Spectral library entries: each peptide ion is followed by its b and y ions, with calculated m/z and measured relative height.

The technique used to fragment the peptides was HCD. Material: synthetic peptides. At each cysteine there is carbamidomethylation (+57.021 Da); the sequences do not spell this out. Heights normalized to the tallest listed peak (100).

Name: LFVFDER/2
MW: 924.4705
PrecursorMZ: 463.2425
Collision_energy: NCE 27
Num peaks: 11
175.119 4 y1
261.160 42 b2
304.162 31 y2
333.166 2 y5^2+
360.228 3 b3
406.701 1 y6^2+
419.188 7 y3
566.257 40 y4
622.324 1 b5
665.325 100 y5
812.394 23 y6

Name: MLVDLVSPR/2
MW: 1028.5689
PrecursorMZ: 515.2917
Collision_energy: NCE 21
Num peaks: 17
175.119 1 y1
245.132 100 b2
272.172 8 y2
286.182 1 y5^2+
344.200 23 b3
359.204 40 y3
393.229 11 y7^2+
449.771 6 y8^2+
458.272 40 y4
459.227 11 b4
571.356 17 y5
572.311 15 b5
671.380 10 b6
686.383 58 y6
758.412 2 b7
785.452 93 y7
898.536 10 y8

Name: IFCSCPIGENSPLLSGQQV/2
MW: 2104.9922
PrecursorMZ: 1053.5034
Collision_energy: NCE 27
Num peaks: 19
246.145 100 y2
374.203 9 y3
421.190 12 b3
431.225 17 y4
518.257 61 y5
631.341 53 y6
668.253 47 b5
765.306 14 b6
841.478 95 y8
878.390 76 b7
928.510 11 y9
1042.553 11 y10
1064.454 34 b9
1178.497 12 b10
1228.617 51 y12
1265.529 48 b11
1438.754 48 y14
1475.666 17 b13
1588.750 12 b14

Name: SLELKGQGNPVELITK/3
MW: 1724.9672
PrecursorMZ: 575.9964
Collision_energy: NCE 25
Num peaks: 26
147.113 1 y1
201.123 33 b2
248.160 4 y2
330.166 7 b3
361.245 2 y3
400.250 50 y7^2+
443.250 3 b4
457.271 1 y8^2+
464.248 8 b9^2+
474.329 3 y4
512.775 3 b10^2+
562.309 1 b11^2+
603.371 17 y5
626.830 1 b12^2+
642.370 11 y12^2+
698.912 24 y13^2+
702.440 6 y6
756.425 2 b7
763.433 100 y14^2+
799.492 51 y7
813.446 5 b8
819.975 2 y15^2+
913.535 1 y8
927.489 16 b9
970.557 3 y9
1155.637 3 y11

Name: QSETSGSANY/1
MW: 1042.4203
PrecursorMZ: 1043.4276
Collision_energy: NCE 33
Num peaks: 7
216.098 100 b2
296.124 86 y2
345.140 77 b3
446.188 59 b4
598.247 62 y6
699.294 44 y7
862.354 43 b9

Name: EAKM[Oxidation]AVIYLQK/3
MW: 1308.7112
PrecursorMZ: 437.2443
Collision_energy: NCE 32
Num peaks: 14
147.113 23 y1
275.171 47 y2
329.182 5 b3
332.705 3 y5^2+
388.255 51 y3
417.758 3 y7^2+
476.217 4 b4
547.254 25 b5
551.319 100 y4
590.842 2 y10^2+
646.323 14 b6
664.403 76 y5
759.407 3 b7
763.471 3 y6

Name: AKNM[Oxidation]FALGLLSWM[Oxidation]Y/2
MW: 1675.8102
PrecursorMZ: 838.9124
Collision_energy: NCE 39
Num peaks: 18
182.081 8 y1
200.139 14 b2
314.182 9 b3
329.117 100 y2
461.218 6 b4
481.760 2 b9^2+
515.196 10 y3
581.818 1 b11^2+
602.228 1 y4
608.286 6 b5
679.323 6 b6
748.375 1 b13^2+
792.407 7 b7
849.429 12 b8
885.417 1 y7
962.513 12 b9
1075.597 3 b10
1162.629 4 b11

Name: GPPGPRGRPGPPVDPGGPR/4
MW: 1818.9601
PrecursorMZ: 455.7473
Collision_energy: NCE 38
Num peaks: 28
155.081 14 b2
175.119 8 y1
242.137 15 y5^2+
252.134 1 b3
272.172 3 y2
309.156 1 b4
329.193 6 y3
342.858 1 b11^3+
386.215 26 y4
388.220 5 b8^2+
408.232 1 b13^3+
436.746 8 b9^2+
446.238 2 y9^2+
465.257 29 b10^2+
483.267 100 y5
513.783 4 b11^2+
523.618 2 y16^3+
555.969 29 y17^3+
562.310 3 b6
588.320 1 y18^3+
611.844 2 b13^2+
669.357 16 b14^2+
697.363 1 y7
746.394 1 b16^2+
775.432 1 b8
794.416 4 y8
891.468 1 y9
1045.542 1 y11

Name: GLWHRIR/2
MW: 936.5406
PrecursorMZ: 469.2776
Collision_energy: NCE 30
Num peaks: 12
171.113 9 b2
175.119 100 y1
288.203 22 y2
291.185 15 y4^2+
357.192 4 b3
384.225 52 y5^2+
444.304 10 y3
494.251 6 b4
581.363 20 y4
650.352 32 b5
763.436 22 b6
767.442 9 y5

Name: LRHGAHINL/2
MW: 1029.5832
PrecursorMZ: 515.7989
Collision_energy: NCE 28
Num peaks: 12
132.102 9 y1
246.145 24 y2
336.688 100 b6^2+
359.229 9 y3
393.230 54 b7^2+
450.252 93 b8^2+
459.257 39 y8^2+
496.288 8 y4
535.310 16 b5
672.369 53 b6
761.405 12 y7
785.453 25 b7